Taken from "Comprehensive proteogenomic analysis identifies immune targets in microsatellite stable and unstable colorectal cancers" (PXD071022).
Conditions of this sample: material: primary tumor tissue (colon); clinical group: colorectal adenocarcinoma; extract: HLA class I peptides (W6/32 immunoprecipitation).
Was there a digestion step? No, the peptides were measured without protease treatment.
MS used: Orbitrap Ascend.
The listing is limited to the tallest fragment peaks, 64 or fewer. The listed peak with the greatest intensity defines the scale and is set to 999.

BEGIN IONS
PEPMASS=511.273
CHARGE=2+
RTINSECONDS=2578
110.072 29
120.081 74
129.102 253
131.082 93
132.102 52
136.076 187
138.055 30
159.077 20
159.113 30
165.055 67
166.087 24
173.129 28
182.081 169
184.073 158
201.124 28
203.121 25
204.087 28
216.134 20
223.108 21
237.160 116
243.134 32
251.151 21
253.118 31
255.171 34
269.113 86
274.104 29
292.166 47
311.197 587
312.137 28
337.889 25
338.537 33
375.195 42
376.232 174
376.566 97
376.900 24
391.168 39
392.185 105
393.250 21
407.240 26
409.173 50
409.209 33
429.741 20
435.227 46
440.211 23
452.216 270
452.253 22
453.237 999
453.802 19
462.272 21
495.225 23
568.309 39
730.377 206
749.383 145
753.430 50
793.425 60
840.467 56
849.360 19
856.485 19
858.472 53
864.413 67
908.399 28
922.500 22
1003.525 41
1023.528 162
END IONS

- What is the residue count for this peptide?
  Peptide length = 8 residues.

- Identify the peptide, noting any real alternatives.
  {"YKSKFVSY": "probable"}

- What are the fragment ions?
  120.081 F immonium
136.076 Y immonium
182.081 y1
269.113 y2
292.166 b2
429.741 y7++
730.377 y6
753.430 b6
840.467 b7
858.472 y7

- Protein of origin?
  Polyprenal reductase (SRD5A3, Q9H8P0), residues 299 to 306.

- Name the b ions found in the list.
  b2, b6 and b7.

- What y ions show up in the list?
  y1, y2, y6 and y7.